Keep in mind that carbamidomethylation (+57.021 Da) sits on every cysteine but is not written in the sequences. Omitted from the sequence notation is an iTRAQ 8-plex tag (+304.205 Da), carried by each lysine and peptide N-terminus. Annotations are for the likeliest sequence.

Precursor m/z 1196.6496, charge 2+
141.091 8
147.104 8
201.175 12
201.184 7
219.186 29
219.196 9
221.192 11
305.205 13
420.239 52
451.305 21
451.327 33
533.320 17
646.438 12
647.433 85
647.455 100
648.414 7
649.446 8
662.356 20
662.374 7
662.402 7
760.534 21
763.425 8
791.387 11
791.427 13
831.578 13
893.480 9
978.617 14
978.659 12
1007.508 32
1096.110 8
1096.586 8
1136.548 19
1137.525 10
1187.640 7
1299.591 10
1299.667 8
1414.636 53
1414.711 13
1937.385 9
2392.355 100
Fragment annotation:
- 451.327: y1
- 647.433: y3
- 760.534: y4
- 831.578: y5
- 978.617: y6
- 420.239: b1
- 533.320: b2
- 662.374: b3
- 791.427: b4
- 1007.508: b6
- 1136.548: b7
- 1299.591: b8
- 1414.636: b9
- 1187.640: precursor-H2O++
Sequences that fit:
#1 DIEETDEYDFAIPVK, probability 0.99
PTMs: only the fixed ones
Elemental formula: C94[13C]14H166N22[15N]2O36
Backbone bonds with an ion: 12 of 14
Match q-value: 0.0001
Neutral mass: 2391.285 Da
Residues the ladder does not order: T5-D6, P13-V14

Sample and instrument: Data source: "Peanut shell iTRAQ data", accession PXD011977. This one is from Arachis hypogaea. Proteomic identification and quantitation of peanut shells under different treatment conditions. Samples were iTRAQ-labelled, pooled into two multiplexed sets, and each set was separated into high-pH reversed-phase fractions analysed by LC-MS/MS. Sample details: run type: fraction series; material: shell; extract: high-pH reversed-phase peptide fraction; itraq channels: mixed treatment conditions. enzyme=trypsin. What were the spectra measured on? TripleTOF 5600.